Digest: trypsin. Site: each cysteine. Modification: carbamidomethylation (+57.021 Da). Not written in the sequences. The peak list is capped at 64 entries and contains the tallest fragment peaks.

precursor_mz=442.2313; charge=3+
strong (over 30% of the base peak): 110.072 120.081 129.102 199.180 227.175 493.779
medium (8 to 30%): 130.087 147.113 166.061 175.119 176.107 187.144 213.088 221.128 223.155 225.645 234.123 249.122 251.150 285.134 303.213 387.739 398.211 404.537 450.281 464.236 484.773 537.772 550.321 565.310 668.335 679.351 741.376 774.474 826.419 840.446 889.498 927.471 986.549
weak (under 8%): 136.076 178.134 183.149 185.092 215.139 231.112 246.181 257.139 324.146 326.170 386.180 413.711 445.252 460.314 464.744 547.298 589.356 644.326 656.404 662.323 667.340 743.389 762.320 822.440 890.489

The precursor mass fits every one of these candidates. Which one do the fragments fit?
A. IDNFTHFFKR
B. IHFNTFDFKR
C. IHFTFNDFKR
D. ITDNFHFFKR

Answer: C
b and y ions with a match: 4 for A, 10 for B, 12 for C and 5 for D.

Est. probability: 99%
Labelled peaks:
ion	m/z
imm(H)	110.072
imm(F)	120.081
y1	175.119
a2	223.155
y3^2+	225.645
b2	251.150
y2	303.213
int(HFT)	386.180
y9^3+	404.537
y6^2+	413.711
y3	450.281
y7^2+	464.236
y8^2+	537.772
y4-18	547.298
y4	565.310
y5-17	662.323
y5	679.351
y6	826.419
y7	927.471
Likely interfering peptide: LLIPDGKETLVK [z=3] - y1 147.113, b2 227.175, y2 246.181, y4 460.314, y5 589.356, y7 774.474, y8 889.498, y9 986.549